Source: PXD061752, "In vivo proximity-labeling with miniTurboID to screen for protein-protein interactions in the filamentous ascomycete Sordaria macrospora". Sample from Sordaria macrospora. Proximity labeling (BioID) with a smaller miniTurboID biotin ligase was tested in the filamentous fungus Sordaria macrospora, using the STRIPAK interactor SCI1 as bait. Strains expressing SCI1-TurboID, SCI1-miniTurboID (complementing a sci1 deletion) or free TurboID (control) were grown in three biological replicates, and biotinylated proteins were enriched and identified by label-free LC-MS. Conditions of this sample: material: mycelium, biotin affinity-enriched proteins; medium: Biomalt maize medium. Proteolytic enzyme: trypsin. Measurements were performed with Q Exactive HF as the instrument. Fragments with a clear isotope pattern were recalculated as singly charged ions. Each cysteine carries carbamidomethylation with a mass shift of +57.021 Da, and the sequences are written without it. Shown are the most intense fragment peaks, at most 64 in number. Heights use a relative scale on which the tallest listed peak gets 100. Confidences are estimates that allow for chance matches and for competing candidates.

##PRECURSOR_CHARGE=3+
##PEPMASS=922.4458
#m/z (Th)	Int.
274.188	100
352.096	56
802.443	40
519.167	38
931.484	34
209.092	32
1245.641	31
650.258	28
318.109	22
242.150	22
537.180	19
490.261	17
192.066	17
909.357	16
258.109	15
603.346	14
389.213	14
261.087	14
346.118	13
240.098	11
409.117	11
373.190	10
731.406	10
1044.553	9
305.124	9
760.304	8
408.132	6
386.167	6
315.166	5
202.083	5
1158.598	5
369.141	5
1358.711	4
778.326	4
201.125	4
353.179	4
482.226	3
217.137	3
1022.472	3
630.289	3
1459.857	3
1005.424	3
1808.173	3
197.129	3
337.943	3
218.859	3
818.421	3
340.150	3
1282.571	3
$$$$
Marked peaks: y2 274.188, y3 389.213, y4 490.261, y5 603.346, y6 731.406, y7 802.443, y8 931.484, y9 1044.553, y10 1158.598, y11 1245.641, y12 1358.711, b1 192.066, b2 352.096, b3 409.117, b4 537.180, b5 650.258, b6 778.326, b7 909.357, b4-H2O 519.167, b6-H2O 760.304, b8-NH3 1005.424, IS internal 201.125, SN internal 202.083, QE-H2O internal 240.098, QL internal 242.150, QE internal 258.109, ISN internal 315.166, CGQ internal 346.118, LQM internal 373.190, QEQ internal 386.167
Best hit: (fo)-YCGQLQMIQEQISNLEAQITDVR - probable
Chemical formula: C116H189N33O41S2
Calculated mass: 2764.3160 Da
Error: -0.2 ppm
From protein: Keratin, type I cytoskeletal 9 (KRT9, P35527)
Taxon: Homo sapiens
Order not shown by the fragments: I8-Q11, V22-R23